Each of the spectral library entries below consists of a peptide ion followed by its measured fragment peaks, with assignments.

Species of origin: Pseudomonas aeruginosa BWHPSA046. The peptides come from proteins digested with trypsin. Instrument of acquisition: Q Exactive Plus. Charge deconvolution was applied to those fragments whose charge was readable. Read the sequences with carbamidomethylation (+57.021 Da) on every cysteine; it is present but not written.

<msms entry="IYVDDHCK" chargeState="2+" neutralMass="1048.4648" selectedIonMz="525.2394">
<peakList>
<pt mz="86.097" intensity="100" ann="imm L/I"/>
<pt mz="773.324" intensity="59" ann="y6+"/>
<pt mz="136.076" intensity="58" ann="imm Y"/>
<pt mz="249.160" intensity="48" ann="a2+"/>
<pt mz="936.388" intensity="32" ann="y7+"/>
<pt mz="277.154" intensity="19" ann="b2+"/>
<pt mz="674.257" intensity="18" ann="y5+"/>
<pt mz="307.144" intensity="11" ann="y2+"/>
<pt mz="444.201" intensity="11" ann="y3+"/>
<pt mz="559.232" intensity="8" ann="y4+"/>
<pt mz="110.072" intensity="8" ann="imm H"/>
<pt mz="175.119" intensity="8"/>
<pt mz="301.059" intensity="6"/>
<pt mz="467.187" intensity="6" ann="int(VDDH)"/>
<pt mz="84.082" intensity="5" ann="imm K-NH3"/>
<pt mz="627.220" intensity="5"/>
<pt mz="129.103" intensity="4" ann="y1-H2O+"/>
<pt mz="173.129" intensity="4"/>
<pt mz="147.113" intensity="4" ann="y1+"/>
<pt mz="197.056" intensity="4"/>
<pt mz="298.096" intensity="4" ann="int(HC)"/>
<pt mz="708.363" intensity="4"/>
<pt mz="235.144" intensity="4"/>
<pt mz="158.092" intensity="4"/>
<pt mz="303.057" intensity="3"/>
<pt mz="439.192" intensity="3"/>
<pt mz="760.414" intensity="3"/>
<pt mz="102.056" intensity="3"/>
<pt mz="643.346" intensity="3"/>
<pt mz="101.072" intensity="3"/>
<pt mz="755.314" intensity="3" ann="y6-H2O+"/>
<pt mz="630.250" intensity="3"/>
<pt mz="855.495" intensity="3"/>
<pt mz="120.081" intensity="3"/>
<pt mz="74.061" intensity="3"/>
<pt mz="656.244" intensity="2" ann="y5-H2O+"/>
<pt mz="262.152" intensity="2"/>
<pt mz="609.337" intensity="2"/>
<pt mz="201.124" intensity="2"/>
<pt mz="183.114" intensity="2"/>
<pt mz="159.078" intensity="2"/>
<pt mz="238.120" intensity="2"/>
<pt mz="592.323" intensity="2"/>
<pt mz="756.421" intensity="2"/>
<pt mz="595.285" intensity="2"/>
<pt mz="591.321" intensity="2"/>
<pt mz="645.231" intensity="2"/>
<pt mz="296.125" intensity="2"/>
<pt mz="454.925" intensity="2"/>
<pt mz="185.165" intensity="2"/>
<pt mz="127.087" intensity="2"/>
<pt mz="633.353" intensity="2"/>
<pt mz="504.218" intensity="2"/>
<pt mz="191.752" intensity="2"/>
<pt mz="368.124" intensity="2"/>
<pt mz="246.157" intensity="2"/>
<pt mz="244.093" intensity="2"/>
<pt mz="143.118" intensity="2"/>
<pt mz="134.721" intensity="1"/>
<pt mz="378.159" intensity="1" ann="y6-H2O++"/>
<pt mz="169.099" intensity="1"/>
<pt mz="119.686" intensity="1"/>
<pt mz="201.809" intensity="1"/>
<pt mz="84.046" intensity="1"/>
<pt mz="163.270" intensity="1"/>
</peakList>
</msms>
Confidence: 0.99

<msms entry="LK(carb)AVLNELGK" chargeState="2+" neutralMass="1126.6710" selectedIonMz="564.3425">
<peakList>
<pt mz="1503.682" intensity="100"/>
<pt mz="86.097" intensity="61" ann="imm L/I"/>
<pt mz="843.492" intensity="52" ann="y8+"/>
<pt mz="1406.630" intensity="42"/>
<pt mz="170.060" intensity="37"/>
<pt mz="159.092" intensity="34"/>
<pt mz="976.463" intensity="27"/>
<pt mz="1319.598" intensity="24"/>
<pt mz="845.447" intensity="23"/>
<pt mz="673.388" intensity="20" ann="y6+"/>
<pt mz="772.454" intensity="17" ann="y7+"/>
<pt mz="129.102" intensity="17" ann="y1-H2O+"/>
<pt mz="84.081" intensity="16" ann="imm K-NH3"/>
<pt mz="861.434" intensity="14"/>
<pt mz="127.087" intensity="13"/>
<pt mz="476.003" intensity="12"/>
<pt mz="175.119" intensity="11"/>
<pt mz="285.192" intensity="11" ann="b2+"/>
<pt mz="268.165" intensity="11" ann="b2-NH3+"/>
<pt mz="167.055" intensity="10"/>
<pt mz="1206.516" intensity="9"/>
<pt mz="546.243" intensity="9"/>
<pt mz="264.134" intensity="8"/>
<pt mz="120.081" intensity="8"/>
<pt mz="226.155" intensity="8"/>
<pt mz="91.058" intensity="7"/>
<pt mz="132.081" intensity="7"/>
<pt mz="758.411" intensity="7"/>
<pt mz="860.449" intensity="7"/>
<pt mz="204.133" intensity="7" ann="y2+"/>
<pt mz="747.362" intensity="7"/>
<pt mz="339.203" intensity="6" ann="b3-NH3+"/>
<pt mz="560.304" intensity="6" ann="y5+"/>
<pt mz="254.150" intensity="6"/>
<pt mz="130.066" intensity="5"/>
<pt mz="84.045" intensity="5" ann="imm E-H2O"/>
<pt mz="632.333" intensity="5"/>
<pt mz="1485.664" intensity="5"/>
<pt mz="282.145" intensity="5"/>
<pt mz="136.076" intensity="4"/>
<pt mz="102.056" intensity="4" ann="imm E"/>
<pt mz="143.118" intensity="4"/>
<pt mz="779.853" intensity="4"/>
<pt mz="317.219" intensity="4" ann="y3+"/>
<pt mz="157.098" intensity="4"/>
<pt mz="199.181" intensity="4"/>
<pt mz="446.259" intensity="4" ann="y4+"/>
<pt mz="705.336" intensity="4"/>
<pt mz="336.134" intensity="3"/>
<pt mz="110.072" intensity="3"/>
<pt mz="419.997" intensity="3"/>
<pt mz="270.181" intensity="3"/>
<pt mz="147.112" intensity="3" ann="y1+"/>
<pt mz="201.124" intensity="3"/>
<pt mz="505.261" intensity="3"/>
<pt mz="240.171" intensity="3"/>
<pt mz="997.569" intensity="3" ann="y9-NH3+"/>
<pt mz="527.284" intensity="3"/>
<pt mz="131.118" intensity="3"/>
<pt mz="342.202" intensity="3"/>
<pt mz="1416.606" intensity="3"/>
<pt mz="356.230" intensity="3" ann="b3+"/>
<pt mz="308.139" intensity="3"/>
<pt mz="112.088" intensity="2"/>
<pt mz="501.899" intensity="2"/>
<pt mz="780.340" intensity="2"/>
<pt mz="101.072" intensity="2"/>
<pt mz="288.204" intensity="2"/>
<pt mz="486.299" intensity="2"/>
<pt mz="167.118" intensity="2"/>
<pt mz="262.152" intensity="2"/>
<pt mz="173.129" intensity="2"/>
<pt mz="360.028" intensity="2"/>
<pt mz="87.056" intensity="2" ann="imm N"/>
<pt mz="376.191" intensity="2"/>
<pt mz="555.251" intensity="2"/>
<pt mz="244.093" intensity="2"/>
<pt mz="487.701" intensity="2"/>
<pt mz="171.113" intensity="2"/>
<pt mz="185.092" intensity="2"/>
<pt mz="744.845" intensity="2"/>
<pt mz="129.066" intensity="2"/>
<pt mz="242.187" intensity="2"/>
<pt mz="973.526" intensity="2"/>
<pt mz="229.118" intensity="2"/>
<pt mz="386.732" intensity="2" ann="y7++"/>
<pt mz="604.755" intensity="2"/>
<pt mz="239.117" intensity="2"/>
<pt mz="731.845" intensity="2"/>
<pt mz="547.259" intensity="2"/>
<pt mz="502.239" intensity="2"/>
<pt mz="173.055" intensity="2"/>
<pt mz="385.162" intensity="2"/>
<pt mz="213.161" intensity="2"/>
<pt mz="87.080" intensity="2"/>
<pt mz="125.072" intensity="1"/>
<pt mz="159.078" intensity="1"/>
<pt mz="149.044" intensity="1"/>
<pt mz="418.996" intensity="1"/>
<pt mz="494.018" intensity="1"/>
</peakList>
</msms>
Confidence: 0.90

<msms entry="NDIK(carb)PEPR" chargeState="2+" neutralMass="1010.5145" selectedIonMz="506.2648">
<peakList>
<pt mz="498.267" intensity="100" ann="y4+"/>
<pt mz="419.994" intensity="88"/>
<pt mz="272.172" intensity="43" ann="y2+"/>
<pt mz="230.077" intensity="33" ann="b2+"/>
<pt mz="86.097" intensity="30" ann="imm L/I"/>
<pt mz="91.058" intensity="23"/>
<pt mz="343.162" intensity="22" ann="b3+"/>
<pt mz="418.994" intensity="19"/>
<pt mz="301.058" intensity="18"/>
<pt mz="167.056" intensity="18"/>
<pt mz="127.087" intensity="17"/>
<pt mz="669.368" intensity="17" ann="y5+"/>
<pt mz="626.360" intensity="16"/>
<pt mz="84.081" intensity="16"/>
<pt mz="652.341" intensity="14" ann="y5-NH3+"/>
<pt mz="401.983" intensity="14"/>
<pt mz="129.102" intensity="13"/>
<pt mz="968.517" intensity="11"/>
<pt mz="300.063" intensity="9"/>
<pt mz="782.452" intensity="8" ann="y6+"/>
<pt mz="73.048" intensity="8"/>
<pt mz="175.119" intensity="7" ann="y1+"/>
<pt mz="88.040" intensity="7" ann="imm D"/>
<pt mz="202.083" intensity="7" ann="a2+"/>
<pt mz="168.056" intensity="7"/>
<pt mz="765.423" intensity="7" ann="y6-NH3+"/>
<pt mz="72.082" intensity="7"/>
<pt mz="299.062" intensity="6"/>
<pt mz="739.445" intensity="6"/>
<pt mz="490.054" intensity="6"/>
<pt mz="87.056" intensity="6" ann="a1+"/>
<pt mz="400.984" intensity="5"/>
<pt mz="361.026" intensity="5"/>
<pt mz="249.638" intensity="5" ann="y4++"/>
<pt mz="149.045" intensity="5"/>
<pt mz="184.072" intensity="5"/>
<pt mz="346.975" intensity="4"/>
<pt mz="418.035" intensity="4"/>
<pt mz="136.076" intensity="4"/>
<pt mz="360.189" intensity="4"/>
<pt mz="363.200" intensity="4"/>
<pt mz="325.152" intensity="4" ann="b3-H2O+"/>
<pt mz="102.055" intensity="4" ann="imm E"/>
<pt mz="110.072" intensity="4"/>
<pt mz="169.054" intensity="3"/>
<pt mz="185.057" intensity="3"/>
<pt mz="1009.498" intensity="3"/>
<pt mz="70.066" intensity="3" ann="imm P"/>
<pt mz="285.193" intensity="3" ann="int(IK(carb))"/>
<pt mz="638.294" intensity="3"/>
<pt mz="907.464" intensity="3"/>
<pt mz="212.067" intensity="3" ann="b2-H2O+"/>
<pt mz="255.146" intensity="3" ann="y2-NH3+"/>
<pt mz="120.081" intensity="2"/>
<pt mz="315.167" intensity="2" ann="a3+"/>
<pt mz="326.137" intensity="2" ann="b3-NH3+"/>
<pt mz="229.119" intensity="2" ann="int(DI)"/>
<pt mz="577.334" intensity="2"/>
<pt mz="417.036" intensity="2"/>
<pt mz="242.188" intensity="2"/>
<pt mz="201.124" intensity="2" ann="int(DI-CO)"/>
<pt mz="890.439" intensity="2"/>
<pt mz="92.058" intensity="2"/>
<pt mz="679.347" intensity="2"/>
<pt mz="360.029" intensity="2"/>
<pt mz="951.491" intensity="2"/>
<pt mz="74.061" intensity="2"/>
<pt mz="84.045" intensity="2" ann="imm E-H2O"/>
<pt mz="864.454" intensity="2"/>
<pt mz="416.040" intensity="1"/>
<pt mz="241.095" intensity="1"/>
<pt mz="143.118" intensity="1"/>
<pt mz="70.389" intensity="1"/>
<pt mz="427.742" intensity="1"/>
<pt mz="93.037" intensity="1"/>
<pt mz="93.055" intensity="1"/>
<pt mz="144.114" intensity="1"/>
<pt mz="128.072" intensity="1"/>
<pt mz="101.072" intensity="1"/>
<pt mz="697.351" intensity="1"/>
<pt mz="158.093" intensity="1" ann="y1-NH3+"/>
</peakList>
</msms>
Confidence: 0.90

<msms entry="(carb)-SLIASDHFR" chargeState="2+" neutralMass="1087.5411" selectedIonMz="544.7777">
<peakList>
<pt mz="86.097" intensity="100" ann="imm L/I"/>
<pt mz="732.340" intensity="97" ann="y6+"/>
<pt mz="226.118" intensity="47" ann="b2-H2O+"/>
<pt mz="845.426" intensity="40" ann="y7+"/>
<pt mz="661.302" intensity="32" ann="y5+"/>
<pt mz="459.245" intensity="26" ann="y3+"/>
<pt mz="244.129" intensity="24" ann="b2+"/>
<pt mz="175.119" intensity="12" ann="y1+"/>
<pt mz="560.313" intensity="11"/>
<pt mz="423.214" intensity="9" ann="y7++"/>
<pt mz="173.129" intensity="9"/>
<pt mz="357.215" intensity="8" ann="b3+"/>
<pt mz="673.400" intensity="8"/>
<pt mz="199.181" intensity="7"/>
<pt mz="157.134" intensity="7" ann="int(IA-CO)"/>
<pt mz="732.346" intensity="7"/>
<pt mz="254.150" intensity="7"/>
<pt mz="205.098" intensity="7"/>
<pt mz="201.124" intensity="6"/>
<pt mz="185.129" intensity="6" ann="int(IA)"/>
<pt mz="714.330" intensity="6" ann="y6-H2O+"/>
<pt mz="933.493" intensity="5"/>
<pt mz="574.273" intensity="5" ann="y4+"/>
<pt mz="836.457" intensity="5"/>
<pt mz="431.743" intensity="5"/>
<pt mz="128.107" intensity="4"/>
<pt mz="656.371" intensity="4"/>
<pt mz="136.076" intensity="4"/>
<pt mz="329.219" intensity="4" ann="a3+"/>
<pt mz="819.427" intensity="4"/>
<pt mz="630.395" intensity="4"/>
<pt mz="131.045" intensity="4" ann="b1+"/>
<pt mz="467.261" intensity="4"/>
<pt mz="758.410" intensity="3"/>
<pt mz="905.480" intensity="3"/>
<pt mz="793.460" intensity="3"/>
<pt mz="517.307" intensity="3"/>
<pt mz="274.187" intensity="3"/>
<pt mz="389.221" intensity="3"/>
<pt mz="523.275" intensity="3"/>
<pt mz="225.124" intensity="3"/>
<pt mz="523.797" intensity="3"/>
<pt mz="445.290" intensity="3"/>
<pt mz="346.176" intensity="3"/>
<pt mz="127.087" intensity="3"/>
<pt mz="120.081" intensity="2" ann="imm F"/>
<pt mz="976.532" intensity="2"/>
<pt mz="314.210" intensity="2"/>
<pt mz="223.108" intensity="2"/>
<pt mz="215.141" intensity="2"/>
<pt mz="977.493" intensity="2"/>
<pt mz="199.163" intensity="2"/>
<pt mz="276.133" intensity="2"/>
<pt mz="84.081" intensity="2"/>
<pt mz="959.501" intensity="2"/>
<pt mz="304.133" intensity="2"/>
<pt mz="224.141" intensity="2"/>
<pt mz="183.149" intensity="2"/>
<pt mz="211.109" intensity="2"/>
<pt mz="590.319" intensity="2"/>
<pt mz="827.412" intensity="2" ann="y7-H2O+"/>
<pt mz="425.572" intensity="2"/>
<pt mz="110.072" intensity="2" ann="imm H"/>
<pt mz="654.187" intensity="2"/>
<pt mz="116.750" intensity="1"/>
<pt mz="80.494" intensity="1"/>
<pt mz="95.557" intensity="1"/>
</peakList>
</msms>
Confidence: 0.85